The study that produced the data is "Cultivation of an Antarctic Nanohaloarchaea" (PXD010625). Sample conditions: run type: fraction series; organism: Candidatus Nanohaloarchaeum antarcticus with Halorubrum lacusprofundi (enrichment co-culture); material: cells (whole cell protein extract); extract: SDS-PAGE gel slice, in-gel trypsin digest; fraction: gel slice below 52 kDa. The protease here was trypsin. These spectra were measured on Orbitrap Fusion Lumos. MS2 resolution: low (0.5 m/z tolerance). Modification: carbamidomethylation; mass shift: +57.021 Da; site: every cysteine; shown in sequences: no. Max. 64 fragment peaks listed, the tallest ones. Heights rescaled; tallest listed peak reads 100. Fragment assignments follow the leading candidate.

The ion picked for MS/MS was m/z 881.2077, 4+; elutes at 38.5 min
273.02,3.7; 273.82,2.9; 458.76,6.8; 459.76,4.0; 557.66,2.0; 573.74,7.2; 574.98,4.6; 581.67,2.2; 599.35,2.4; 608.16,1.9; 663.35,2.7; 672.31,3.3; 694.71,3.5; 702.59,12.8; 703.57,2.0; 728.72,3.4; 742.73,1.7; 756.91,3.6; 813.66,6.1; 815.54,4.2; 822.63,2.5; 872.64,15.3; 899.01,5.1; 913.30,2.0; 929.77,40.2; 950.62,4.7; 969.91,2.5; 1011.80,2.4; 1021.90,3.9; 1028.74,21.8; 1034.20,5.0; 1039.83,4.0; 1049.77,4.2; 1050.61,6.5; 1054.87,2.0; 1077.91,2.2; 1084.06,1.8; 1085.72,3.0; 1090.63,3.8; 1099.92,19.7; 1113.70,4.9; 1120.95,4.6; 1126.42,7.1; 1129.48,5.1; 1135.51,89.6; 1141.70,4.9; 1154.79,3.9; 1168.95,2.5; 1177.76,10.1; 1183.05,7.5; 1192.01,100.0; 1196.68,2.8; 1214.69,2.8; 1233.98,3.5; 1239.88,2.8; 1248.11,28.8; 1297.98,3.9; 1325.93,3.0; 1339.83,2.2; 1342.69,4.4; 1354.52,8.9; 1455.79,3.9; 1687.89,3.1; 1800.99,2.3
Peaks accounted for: y9 at 929.77; b23^2+ at 1248.11; y10 at 1028.74; y8 at 872.64; y6 at 702.59; b26^2+ at 1354.52; y21^2+ at 1034.20; y11 at 1141.70; b9 at 1113.70; b8 at 950.62; b19^2+ at 1049.77; y7 at 815.54; y23^2+ at 1154.79; b12 at 1455.79; b12^2+ at 728.72; a9 at 1085.72; b10 at 1214.69; b7 at 822.63; b5 at 581.67; y6 iso1 at 703.57
Ranking:
1) NITDHIQQYTQIGGARPFGVALIVGGIEN[+0.9840]GEPR - fairly confident
Precursor error: -1.3 ppm; Explained intensity: 33%; Bond coverage: 13 of 32; Precursor neutral mass: 3520.802 Da